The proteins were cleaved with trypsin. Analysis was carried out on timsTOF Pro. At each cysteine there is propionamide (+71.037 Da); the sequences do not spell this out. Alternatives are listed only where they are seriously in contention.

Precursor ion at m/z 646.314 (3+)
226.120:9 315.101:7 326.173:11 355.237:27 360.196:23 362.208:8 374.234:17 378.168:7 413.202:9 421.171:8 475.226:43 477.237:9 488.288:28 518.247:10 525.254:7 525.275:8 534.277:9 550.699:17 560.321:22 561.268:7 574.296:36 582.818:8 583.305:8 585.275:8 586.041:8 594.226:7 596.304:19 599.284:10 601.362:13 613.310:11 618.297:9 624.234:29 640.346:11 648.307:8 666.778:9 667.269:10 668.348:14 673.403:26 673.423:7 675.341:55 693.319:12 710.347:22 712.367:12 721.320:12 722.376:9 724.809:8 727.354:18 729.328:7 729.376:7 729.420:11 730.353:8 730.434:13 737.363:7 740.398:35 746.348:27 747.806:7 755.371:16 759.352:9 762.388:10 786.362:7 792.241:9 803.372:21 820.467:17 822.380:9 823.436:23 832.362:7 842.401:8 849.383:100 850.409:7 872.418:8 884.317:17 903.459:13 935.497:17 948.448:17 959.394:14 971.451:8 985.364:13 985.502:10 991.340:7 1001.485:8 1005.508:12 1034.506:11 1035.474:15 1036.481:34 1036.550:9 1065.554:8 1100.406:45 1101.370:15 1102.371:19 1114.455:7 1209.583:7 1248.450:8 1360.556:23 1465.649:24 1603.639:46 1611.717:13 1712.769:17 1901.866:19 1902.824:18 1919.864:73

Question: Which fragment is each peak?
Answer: 360.196 y_3 +GQR; 475.226 y_4 +D; 574.296 y_5 +V; 675.341 y_6 +T; 849.383 y_7 +C; 948.448 y_8 +V; 1035.474 y_9 +S; 518.247 y_9^2; 596.304 y_11^2 +GV; 746.348 b_6; 803.372 b_7 +G; 832.362 y_7-NH3; 737.363 y_13-NH3^2; 971.451 b_9-H2O; 326.173 internal PDL; 413.202 internal SPDL

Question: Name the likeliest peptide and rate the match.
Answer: FSPDLWGVSVCTVDGQR
How sure: almost certain, 99%

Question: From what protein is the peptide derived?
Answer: Glutaminase kidney isoform, mitochondrial (GLS, O94925), residues 256 to 272.

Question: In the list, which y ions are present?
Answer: y3, y4, y5, y6, y7, y8, y9 and y11.

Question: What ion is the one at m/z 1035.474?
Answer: m/z 1035.474: y_9, the last 9 residues (SVCTVDGQR), charge 1+.